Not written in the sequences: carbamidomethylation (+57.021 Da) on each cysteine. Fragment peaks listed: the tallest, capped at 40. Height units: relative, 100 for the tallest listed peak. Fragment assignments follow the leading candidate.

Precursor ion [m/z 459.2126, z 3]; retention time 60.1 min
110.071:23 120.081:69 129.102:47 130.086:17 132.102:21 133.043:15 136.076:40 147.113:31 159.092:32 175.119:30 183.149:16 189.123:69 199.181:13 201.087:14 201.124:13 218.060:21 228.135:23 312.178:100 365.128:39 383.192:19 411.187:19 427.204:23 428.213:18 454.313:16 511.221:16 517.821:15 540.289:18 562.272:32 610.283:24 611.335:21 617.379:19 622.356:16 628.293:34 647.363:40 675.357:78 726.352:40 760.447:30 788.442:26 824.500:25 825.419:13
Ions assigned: 175.119 [y1 +R], 312.178 [y2 +H], 427.204 [y3 +D], 540.289 [y4 +I], 726.352 [y6 +DA], 825.419 [y7 +V], 218.060 [b2 +CG], 365.128 [b3 +F], 133.043 [a1], 110.071 [imm. H], 120.081 [imm. F], 159.092 [imm. W]
Suggested sequence: CGFWVDAIDHR - 0.99
PTMs: only the fixed ones
Formula: C61H86N18O17S
Calculated monoisotopic mass: 1374.6139 Da
Backbone bonds with an ion: 8 of 10
Protein: Uncharacterized protein (GQ588_07185, A0A857DJ94)
Position in protein: 81-91
Order not fixed by the main ion series: C1-G2, D6-A7

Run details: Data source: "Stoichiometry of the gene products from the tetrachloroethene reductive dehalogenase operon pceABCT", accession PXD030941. Taxonomy: Dehalobacter restrictus. The digestion used trypsin. The measurements used Orbitrap Exploris 480 as the mass spectrometer and HCD for fragmentation.